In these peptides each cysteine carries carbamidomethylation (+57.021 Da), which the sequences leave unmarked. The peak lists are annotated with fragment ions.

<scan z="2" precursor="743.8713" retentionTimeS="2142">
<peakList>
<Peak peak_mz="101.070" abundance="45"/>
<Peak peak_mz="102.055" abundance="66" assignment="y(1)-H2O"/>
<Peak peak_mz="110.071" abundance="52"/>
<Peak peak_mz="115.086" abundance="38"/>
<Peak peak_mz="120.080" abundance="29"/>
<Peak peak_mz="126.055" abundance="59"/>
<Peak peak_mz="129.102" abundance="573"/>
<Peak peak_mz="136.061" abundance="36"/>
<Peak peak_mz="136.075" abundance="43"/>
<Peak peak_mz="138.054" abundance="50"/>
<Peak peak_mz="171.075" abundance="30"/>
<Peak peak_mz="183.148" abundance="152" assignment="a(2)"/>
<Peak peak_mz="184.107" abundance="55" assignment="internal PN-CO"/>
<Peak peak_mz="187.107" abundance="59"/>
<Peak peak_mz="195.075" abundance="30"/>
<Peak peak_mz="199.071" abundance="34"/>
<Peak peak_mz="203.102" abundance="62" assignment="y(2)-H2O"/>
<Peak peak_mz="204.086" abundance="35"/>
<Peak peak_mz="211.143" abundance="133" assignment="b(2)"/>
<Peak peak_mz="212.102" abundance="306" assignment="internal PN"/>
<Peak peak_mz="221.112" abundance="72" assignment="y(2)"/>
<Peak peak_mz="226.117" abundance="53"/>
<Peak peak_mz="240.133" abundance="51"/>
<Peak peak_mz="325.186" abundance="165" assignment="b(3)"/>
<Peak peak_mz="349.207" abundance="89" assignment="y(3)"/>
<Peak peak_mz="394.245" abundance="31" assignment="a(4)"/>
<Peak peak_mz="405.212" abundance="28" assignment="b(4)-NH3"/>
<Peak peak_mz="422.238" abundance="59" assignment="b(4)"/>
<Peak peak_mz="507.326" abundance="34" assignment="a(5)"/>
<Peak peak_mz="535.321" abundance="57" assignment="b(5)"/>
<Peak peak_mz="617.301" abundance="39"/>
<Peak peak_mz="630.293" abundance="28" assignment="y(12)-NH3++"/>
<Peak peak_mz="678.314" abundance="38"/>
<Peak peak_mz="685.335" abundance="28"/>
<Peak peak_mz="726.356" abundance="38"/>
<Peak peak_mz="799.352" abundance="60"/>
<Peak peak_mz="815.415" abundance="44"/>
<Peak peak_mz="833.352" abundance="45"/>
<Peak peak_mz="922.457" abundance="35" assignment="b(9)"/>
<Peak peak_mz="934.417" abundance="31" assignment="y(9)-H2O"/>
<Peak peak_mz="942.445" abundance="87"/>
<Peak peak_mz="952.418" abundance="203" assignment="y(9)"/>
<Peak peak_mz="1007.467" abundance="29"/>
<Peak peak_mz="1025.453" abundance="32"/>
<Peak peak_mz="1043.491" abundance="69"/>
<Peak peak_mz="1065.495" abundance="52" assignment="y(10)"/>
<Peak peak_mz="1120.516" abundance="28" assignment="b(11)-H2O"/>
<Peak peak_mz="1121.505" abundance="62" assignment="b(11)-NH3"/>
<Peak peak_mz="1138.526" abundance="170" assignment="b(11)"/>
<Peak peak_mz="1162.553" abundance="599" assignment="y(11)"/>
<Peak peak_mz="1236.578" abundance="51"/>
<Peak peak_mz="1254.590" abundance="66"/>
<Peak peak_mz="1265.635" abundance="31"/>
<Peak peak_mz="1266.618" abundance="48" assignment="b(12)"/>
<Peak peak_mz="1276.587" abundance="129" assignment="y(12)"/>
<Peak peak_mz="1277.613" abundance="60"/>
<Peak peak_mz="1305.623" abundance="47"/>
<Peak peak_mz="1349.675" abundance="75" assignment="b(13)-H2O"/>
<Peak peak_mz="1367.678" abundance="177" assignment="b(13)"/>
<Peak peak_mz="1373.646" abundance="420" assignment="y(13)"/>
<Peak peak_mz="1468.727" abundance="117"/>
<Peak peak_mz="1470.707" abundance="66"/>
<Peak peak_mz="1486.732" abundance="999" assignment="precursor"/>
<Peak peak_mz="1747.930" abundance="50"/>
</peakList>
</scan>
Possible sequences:
#1 IPNPIGSENSEKTT (near certain)
Modified residues: none; Calculated mass: 1485.7311 Da; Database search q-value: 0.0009; Protein match: Alpha-S1-casein (CSN1S1, P02662); Position in protein: 197-210; Taxon: Bos taurus

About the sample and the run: The sample originates from Mus musculus. Recorded for this sample: extract: 80% acetonitrile supernatant, HLB solid phase extraction, reduced and alkylated peptides. The analysis was done without digesting the sample with a protease. Spectra from Q Exactive.